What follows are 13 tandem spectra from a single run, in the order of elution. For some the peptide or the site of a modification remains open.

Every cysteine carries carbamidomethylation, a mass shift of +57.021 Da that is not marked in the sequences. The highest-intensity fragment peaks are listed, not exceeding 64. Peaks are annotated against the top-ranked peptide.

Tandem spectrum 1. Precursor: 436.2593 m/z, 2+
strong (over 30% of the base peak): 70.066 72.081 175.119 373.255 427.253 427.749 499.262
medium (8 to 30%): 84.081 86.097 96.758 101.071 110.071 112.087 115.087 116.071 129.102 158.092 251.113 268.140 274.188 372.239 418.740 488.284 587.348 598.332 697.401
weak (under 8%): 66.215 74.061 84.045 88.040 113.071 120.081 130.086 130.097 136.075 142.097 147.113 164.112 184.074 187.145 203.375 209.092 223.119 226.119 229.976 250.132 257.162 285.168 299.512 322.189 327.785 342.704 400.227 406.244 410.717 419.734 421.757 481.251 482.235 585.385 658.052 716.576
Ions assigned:
immonium V: 72.08
immonium Q-NH3: 84.05
immonium D: 88.04
a1: 101.07
immonium R-NH3: 112.09
y1-NH3: 158.09
y1: 175.12
b4++: 250.13
y2-NH3: 257.16
b2-NH3: 268.14
y2: 274.19
b2: 285.17
y3: 373.26
parent-H2O++: 427.25
parent-NH3++: 427.75
b4-H2O: 481.25
b4-NH3: 482.24
y4: 488.28
b4: 499.26
y5: 587.35
b5: 598.33
b6: 697.40
Candidates, best first:
- QRVDVVR (firm)
Precursor error: +0.6 ppm
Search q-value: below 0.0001
Protein match: Guanine nucleotide-binding protein subunit alpha (TRIADDRAFT_64258, B3S7R3)
Position in protein: 102-108

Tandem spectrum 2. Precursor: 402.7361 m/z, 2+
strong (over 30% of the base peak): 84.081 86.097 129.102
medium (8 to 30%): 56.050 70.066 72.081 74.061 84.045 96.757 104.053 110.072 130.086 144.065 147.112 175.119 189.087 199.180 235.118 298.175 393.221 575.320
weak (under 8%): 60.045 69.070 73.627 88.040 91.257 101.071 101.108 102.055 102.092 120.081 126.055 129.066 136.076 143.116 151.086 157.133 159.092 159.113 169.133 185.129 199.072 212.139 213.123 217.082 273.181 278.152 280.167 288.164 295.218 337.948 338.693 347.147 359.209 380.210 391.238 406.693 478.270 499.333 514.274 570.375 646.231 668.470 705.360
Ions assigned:
immonium S: 60.05
immonium P: 70.07
immonium T: 74.06
immonium K-NH3: 84.08
immonium L/I: 86.10
a1: 101.11
immonium M: 104.05
y1-H2O: 129.10
y1-NH3: 130.09
y1: 147.11
b2-H2O: 212.14
b2-NH3: 213.12
y2: 278.15
PSL-H2O internal: 280.17
y5++: 288.16
PSL internal: 298.18
y3: 391.24
y4: 478.27
y5: 575.32
Candidates, best first:
- KTPSLMK (firm)
Precursor error: +0.2 ppm
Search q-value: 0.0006
Protein match: Glutathione reductase (TRIADDRAFT_52087, B3RLQ8)
Position in protein: 393-399

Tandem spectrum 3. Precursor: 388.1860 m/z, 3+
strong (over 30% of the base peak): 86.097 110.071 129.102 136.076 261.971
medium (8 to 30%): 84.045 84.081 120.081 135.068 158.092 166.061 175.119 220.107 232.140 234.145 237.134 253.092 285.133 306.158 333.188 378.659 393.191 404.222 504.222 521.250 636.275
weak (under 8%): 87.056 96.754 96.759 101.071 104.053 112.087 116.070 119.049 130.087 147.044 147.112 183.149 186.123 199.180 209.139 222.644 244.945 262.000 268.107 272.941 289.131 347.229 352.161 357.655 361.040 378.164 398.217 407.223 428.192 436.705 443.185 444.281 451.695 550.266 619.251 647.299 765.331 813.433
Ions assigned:
immonium L/I: 86.10
immonium N: 87.06
immonium H: 110.07
immonium R-NH3: 112.09
immonium F: 120.08
y1-NH3: 158.09
y1: 175.12
y2: 232.14
y3: 333.19
b3: 398.22
y4: 404.22
y8-NH3++: 443.19
y8++: 451.70
y7: 765.33
Candidates, best first:
- LFHCSNATGR (firm)
Precursor error: +1.1 ppm
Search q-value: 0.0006
Protein match: HP domain-containing protein (TRIADDRAFT_54421, B3RRZ6)
Position in protein: 644-653

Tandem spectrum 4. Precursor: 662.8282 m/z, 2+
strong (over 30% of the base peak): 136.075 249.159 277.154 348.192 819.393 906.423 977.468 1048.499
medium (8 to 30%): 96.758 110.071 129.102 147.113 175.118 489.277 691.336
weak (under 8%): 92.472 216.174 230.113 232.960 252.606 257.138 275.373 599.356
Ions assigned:
immonium Y: 136.08
y1: 175.12
AAS internal: 230.11
a2: 249.16
b2: 277.15
b3: 348.19
y4: 489.28
y6: 691.34
y8: 819.39
y9: 906.42
y10: 977.47
y11: 1048.50
Candidates, best first:
- YLAASGASDNTVR (firm)
Precursor error: -0.0 ppm
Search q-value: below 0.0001
Protein match: Uncharacterized protein (TRIADDRAFT_3589, B3RLG3)
Position in protein: 195-207

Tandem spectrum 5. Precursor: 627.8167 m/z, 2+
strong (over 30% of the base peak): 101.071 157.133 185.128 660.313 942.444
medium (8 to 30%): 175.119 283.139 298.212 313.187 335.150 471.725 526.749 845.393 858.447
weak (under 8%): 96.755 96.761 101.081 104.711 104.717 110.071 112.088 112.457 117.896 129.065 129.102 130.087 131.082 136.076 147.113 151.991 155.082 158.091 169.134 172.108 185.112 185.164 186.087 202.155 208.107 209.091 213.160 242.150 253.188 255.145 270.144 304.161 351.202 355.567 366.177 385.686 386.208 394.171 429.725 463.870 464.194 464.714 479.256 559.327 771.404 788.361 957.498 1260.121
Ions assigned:
immonium Q: 101.07
immonium R-NH3: 112.09
PG internal: 155.08
a2: 157.13
y1-NH3: 158.09
y1: 175.12
b2: 185.13
GQ internal: 186.09
LQ internal: 242.15
QPG internal: 283.14
b3: 313.19
y2: 335.15
y6-H2O++: 385.69
y3: 464.19
y8++: 471.73
y9-H2O++: 526.75
y5: 660.31
y7: 845.39
y8: 942.44
Candidates, best first:
- ALQPGQPVECR (firm)
Precursor error: +0.2 ppm
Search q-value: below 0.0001
Protein match: Aconitate hydratase, mitochondrial (TRIADDRAFT_35443, B3RMW1)
Position in protein: 698-708

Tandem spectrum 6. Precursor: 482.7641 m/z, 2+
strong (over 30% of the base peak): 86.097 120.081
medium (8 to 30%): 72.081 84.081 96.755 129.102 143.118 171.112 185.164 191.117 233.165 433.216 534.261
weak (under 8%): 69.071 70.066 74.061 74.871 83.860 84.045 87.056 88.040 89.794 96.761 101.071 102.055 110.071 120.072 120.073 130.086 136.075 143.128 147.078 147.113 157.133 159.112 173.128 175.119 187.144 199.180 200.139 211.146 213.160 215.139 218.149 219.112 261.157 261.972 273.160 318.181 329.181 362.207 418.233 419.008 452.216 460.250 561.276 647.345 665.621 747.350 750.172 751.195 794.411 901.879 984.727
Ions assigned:
immonium V: 72.08
immonium T: 74.06
immonium L/I: 86.10
immonium N: 87.06
immonium F: 120.08
a2: 143.12
b2: 171.11
y1: 175.12
IT-CO internal: 187.14
IT internal: 215.14
FI-CO internal: 233.17
FI internal: 261.16
b3: 318.18
FIT internal: 362.21
y4: 433.22
y5: 534.26
y6: 647.35
y7: 794.41
Candidates, best first:
- AVFITGSNR (firm)
Precursor error: -0.1 ppm
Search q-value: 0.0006
Protein match: Uncharacterized protein (TRIADDRAFT_61317, B3SAN0)
Position in protein: 6-14

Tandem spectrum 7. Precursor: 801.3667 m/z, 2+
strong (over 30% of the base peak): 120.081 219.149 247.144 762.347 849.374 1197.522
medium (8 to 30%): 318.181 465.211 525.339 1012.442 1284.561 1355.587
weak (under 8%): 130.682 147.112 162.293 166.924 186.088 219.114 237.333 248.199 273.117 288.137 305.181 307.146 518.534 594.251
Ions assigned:
immonium F: 120.08
y1: 147.11
GQ internal: 186.09
FA internal: 219.11
a2: 219.15
b2: 247.14
SGQ internal: 273.12
y3: 305.18
b3: 318.18
y4: 465.21
y5: 594.25
y7: 762.35
y8: 849.37
y9: 1012.44
y11: 1197.52
y12: 1284.56
y13: 1355.59
Candidates, best first:
- VFASGQYSPAECSAK (firm)
Precursor error: -0.2 ppm
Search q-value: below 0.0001
Protein match: Integrin beta (TRIADDRAFT_54882, B3RT93)
Position in protein: 575-589

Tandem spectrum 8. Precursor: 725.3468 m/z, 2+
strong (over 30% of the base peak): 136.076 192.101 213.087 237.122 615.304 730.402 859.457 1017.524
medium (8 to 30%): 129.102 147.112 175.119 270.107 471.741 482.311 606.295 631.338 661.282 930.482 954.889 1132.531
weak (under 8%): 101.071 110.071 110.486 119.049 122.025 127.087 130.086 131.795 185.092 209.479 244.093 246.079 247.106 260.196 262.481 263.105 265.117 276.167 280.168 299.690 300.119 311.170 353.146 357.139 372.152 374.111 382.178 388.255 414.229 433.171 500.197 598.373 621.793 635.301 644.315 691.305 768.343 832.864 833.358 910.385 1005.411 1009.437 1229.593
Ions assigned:
immonium Q: 101.07
y1-H2O: 129.10
y1-NH3: 130.09
immonium Y: 136.08
y1: 147.11
PD-CO internal: 185.09
PD internal: 213.09
NE internal: 244.09
y2: 260.20
GPD internal: 270.11
PDS internal: 300.12
GPDS internal: 357.14
NEQ internal: 372.15
y3: 388.26
b4: 433.17
PDSAE internal: 500.20
y11-H2O++: 606.30
y11++: 615.30
y5: 631.34
y12-NH3++: 635.30
y6: 730.40
y7: 859.46
y8: 930.48
y9: 1017.52
y10: 1132.53
y11: 1229.59
Candidates, best first:
- YGPDSAEVNEQIK (firm)
Precursor error: +0.5 ppm
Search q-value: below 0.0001
Protein match: Extracellular Endonuclease subunit A domain-containing protein (TRIADDRAFT_58865, B3S3W0)
Position in protein: 281-293

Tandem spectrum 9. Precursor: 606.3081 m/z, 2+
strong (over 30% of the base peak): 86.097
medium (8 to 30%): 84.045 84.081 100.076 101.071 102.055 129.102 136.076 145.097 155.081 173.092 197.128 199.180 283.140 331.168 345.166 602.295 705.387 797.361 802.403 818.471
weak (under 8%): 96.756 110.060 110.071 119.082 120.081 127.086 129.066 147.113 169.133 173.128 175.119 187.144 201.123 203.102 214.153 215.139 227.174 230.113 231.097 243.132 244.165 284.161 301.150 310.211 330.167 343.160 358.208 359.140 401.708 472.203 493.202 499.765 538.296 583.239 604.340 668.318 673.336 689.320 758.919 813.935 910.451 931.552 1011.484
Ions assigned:
immonium E-H2O: 84.05
immonium L/I: 86.10
immonium Q: 101.07
immonium E: 102.06
immonium Y: 136.08
a2: 173.13
y1: 175.12
b2: 201.12
b3-H2O: 284.16
y5: 668.32
y6: 797.36
y7: 910.45
y8: 1011.48
Candidates, best first:
- ISTIEQYAMR (firm)
Precursor error: +0.0 ppm
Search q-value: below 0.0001
Protein match: T-complex protein 1 subunit epsilon (TRIADDRAFT_37252, B3RQ14)
Position in protein: 441-450
Further peaks fit a co-eluting peptide: ATQLENDLILTTNNKK/3 at m/z 606.00, with y1 147.11, b2 173.09, b3 301.15, y5 604.34, y6 705.39, y7 818.47, y8 931.55

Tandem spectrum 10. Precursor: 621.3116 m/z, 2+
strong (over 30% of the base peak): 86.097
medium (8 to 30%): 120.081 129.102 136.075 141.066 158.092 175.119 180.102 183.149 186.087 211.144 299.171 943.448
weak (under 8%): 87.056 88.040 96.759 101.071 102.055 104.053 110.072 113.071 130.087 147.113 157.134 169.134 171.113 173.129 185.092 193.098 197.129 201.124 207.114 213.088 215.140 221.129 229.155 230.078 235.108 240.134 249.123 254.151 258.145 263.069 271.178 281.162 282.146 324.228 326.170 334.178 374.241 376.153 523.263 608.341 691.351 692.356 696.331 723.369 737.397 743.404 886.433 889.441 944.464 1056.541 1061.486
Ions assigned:
immonium L/I: 86.10
a1: 87.06
immonium D: 88.04
immonium F: 120.08
y1-H2O: 129.10
y1-NH3: 130.09
immonium Y: 136.08
y1: 147.11
a2: 158.09
IG internal: 171.11
b2: 186.09
SF-CO internal: 207.11
SF internal: 235.11
a3: 271.18
b3-H2O: 281.16
b3-NH3: 282.15
b3: 299.17
IGY internal: 334.18
y3: 374.24
y5: 608.34
y6: 723.37
y7: 886.43
y8: 943.45
y9: 1056.54
Candidates, best first:
- NAIGYDSFNIK (firm)
Precursor error: -0.1 ppm
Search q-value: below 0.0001
Protein match: Dystroglycan 1 (TRIADDRAFT_60041, B3S750)
Position in protein: 652-662

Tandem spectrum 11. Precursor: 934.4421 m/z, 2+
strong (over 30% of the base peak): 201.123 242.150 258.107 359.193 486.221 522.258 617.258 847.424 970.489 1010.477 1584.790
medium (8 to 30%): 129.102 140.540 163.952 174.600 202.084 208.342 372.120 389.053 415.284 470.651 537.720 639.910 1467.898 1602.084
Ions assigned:
y1-H2O: 129.10
a2: 201.12
LQ internal: 242.15
QE internal: 258.11
y3: 359.19
b4: 486.22
y4: 522.26
b5: 617.26
y7: 847.42
y8: 1010.48
Candidates, best first:
- DLQEMIQYPVEYPDK (good)
Precursor error: -0.7 ppm
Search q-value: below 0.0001
Protein match: vesicle-fusing ATPase (TRIADDRAFT_58897, B3S3Z3)
Position in protein: 490-504

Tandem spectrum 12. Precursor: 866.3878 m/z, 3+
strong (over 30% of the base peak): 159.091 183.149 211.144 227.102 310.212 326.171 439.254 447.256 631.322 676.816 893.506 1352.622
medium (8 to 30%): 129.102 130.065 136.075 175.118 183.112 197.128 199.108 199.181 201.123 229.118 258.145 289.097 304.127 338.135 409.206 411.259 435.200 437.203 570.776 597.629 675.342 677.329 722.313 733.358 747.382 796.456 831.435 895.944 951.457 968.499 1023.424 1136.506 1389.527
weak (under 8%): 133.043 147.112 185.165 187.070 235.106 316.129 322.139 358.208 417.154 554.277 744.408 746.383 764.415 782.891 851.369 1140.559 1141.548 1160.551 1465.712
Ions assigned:
y1-H2O: 129.10
y1: 147.11
immonium W: 159.09
y3: 358.21
y8++: 447.26
y7: 796.46
y8: 893.51
b12: 1389.53
Candidates, best first:
- KPDDWDAEMDGEWEPPLIDNPK (tentative)

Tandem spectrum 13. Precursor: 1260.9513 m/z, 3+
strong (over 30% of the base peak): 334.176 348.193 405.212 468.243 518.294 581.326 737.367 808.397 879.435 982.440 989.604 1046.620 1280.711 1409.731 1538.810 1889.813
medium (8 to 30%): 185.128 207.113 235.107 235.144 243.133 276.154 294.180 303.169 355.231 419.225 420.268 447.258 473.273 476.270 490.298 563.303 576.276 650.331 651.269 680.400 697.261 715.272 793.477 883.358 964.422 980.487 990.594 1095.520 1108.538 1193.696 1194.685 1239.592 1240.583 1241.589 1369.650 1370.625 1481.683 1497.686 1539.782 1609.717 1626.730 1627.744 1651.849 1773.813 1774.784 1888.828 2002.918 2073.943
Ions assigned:
y2: 294.18
YAAI internal: 419.23
y4: 468.24
y5: 581.33
y6: 680.40
b6-H2O: 697.26
b6: 715.27
y7: 793.48
b8: 883.36
b9-H2O: 964.42
b9: 982.44
y9: 989.60
y10: 1046.62
b10: 1095.52
y11: 1193.70
y12: 1280.71
y14: 1538.81
Candidates, best first:
- SGFFM(ox)EPAVLTNVADDNYAAIEESFGPVLVISSFK (good)
Precursor error: +1.1 ppm
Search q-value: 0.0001
Protein match: 10-formyltetrahydrofolate dehydrogenase (TRIADDRAFT_37496, B3RUH8)
Position in protein: 800-834
Further peaks fit a co-eluting peptide: LAYVALDFEQEMQTAASSSSLEK/2 at m/z 1259.60, with b2 185.13, y2 276.15, b3 348.19, b4 447.26, y4 476.27, b5 518.29, y5 563.30, y6 650.33, y7 737.37, y8 808.40, y9 879.44, y10 980.49, y11 1108.54

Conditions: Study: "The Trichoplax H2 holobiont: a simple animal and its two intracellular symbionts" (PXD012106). The sample was obtained from Trichoplax sp. H2. Conditions of this sample: material: whole animals. Peptides were produced with trypsin as the protease. Acquisition details: instrument Q Exactive, fragmentation HCD.